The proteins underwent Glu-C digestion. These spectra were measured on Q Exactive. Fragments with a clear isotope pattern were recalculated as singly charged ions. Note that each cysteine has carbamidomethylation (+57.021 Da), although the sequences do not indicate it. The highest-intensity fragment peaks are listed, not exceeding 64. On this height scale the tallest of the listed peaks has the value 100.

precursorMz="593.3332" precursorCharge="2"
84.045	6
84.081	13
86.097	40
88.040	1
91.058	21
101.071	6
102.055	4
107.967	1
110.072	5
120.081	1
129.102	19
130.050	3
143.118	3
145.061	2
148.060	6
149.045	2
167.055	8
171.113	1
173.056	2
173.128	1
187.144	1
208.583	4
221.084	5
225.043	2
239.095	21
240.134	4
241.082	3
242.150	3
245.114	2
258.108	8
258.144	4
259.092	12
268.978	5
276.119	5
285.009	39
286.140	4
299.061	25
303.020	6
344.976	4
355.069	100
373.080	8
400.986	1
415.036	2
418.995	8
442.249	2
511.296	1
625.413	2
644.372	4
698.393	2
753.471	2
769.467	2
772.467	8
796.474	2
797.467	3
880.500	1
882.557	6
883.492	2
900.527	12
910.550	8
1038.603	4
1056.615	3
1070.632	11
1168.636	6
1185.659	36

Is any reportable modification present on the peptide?
Negative.

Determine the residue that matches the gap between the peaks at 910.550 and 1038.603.
Observed 128.053, residue mass 128.059, matched to glutamine (Q).

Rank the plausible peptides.
DGIQKRVIQE, secure

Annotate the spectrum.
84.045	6 [Imm-E-H2O]
84.081	13 [Imm-K-NH3]
86.097	40 [Imm-L/I]
88.040	1 [a1]
91.058	21 [?]
101.071	6 [Imm-Q]
102.055	4 [Imm-E]
107.967	1 [?]
110.072	5 [?]
120.081	1 [?]
129.102	19 [?]
130.050	3 [y1-H2O]
143.118	3 [?]
145.061	2 [a2]
148.060	6 [y1]
149.045	2 [?]
167.055	8 [?]
171.113	1 [?]
173.056	2 [b2]
173.128	1 [?]
187.144	1 [?]
208.583	4 [?]
221.084	5 [?]
225.043	2 [?]
239.095	21 [?]
240.134	4 [?]
241.082	3 [?]
242.150	3 [?]
245.114	2 [?]
258.108	8 [y2-H2O]
258.144	4 [a3]
259.092	12 [y2-NH3]
268.978	5 [?]
276.119	5 [y2]
285.009	39 [?]
286.140	4 [b3]
299.061	25 [?]
303.020	6 [?]
344.976	4 [?]
355.069	100 [?]
373.080	8 [?]
400.986	1 [?]
415.036	2 [?]
418.995	8 [?]
442.249	2 [y7-NH3++]
511.296	1 [b9-NH3++]
625.413	2 [?]
644.372	4 [y5]
698.393	2 [b6]
753.471	2 [?]
769.467	2 [a7]
772.467	8 [y6]
796.474	2 [?]
797.467	3 [b7]
880.500	1 [?]
882.557	6 [a8]
883.492	2 [y7-NH3]
900.527	12 [y7]
910.550	8 [b8]
1038.603	4 [b9]
1056.615	3 [?]
1070.632	11 [y9]
1168.636	6 [?]
1185.659	36 [precursor]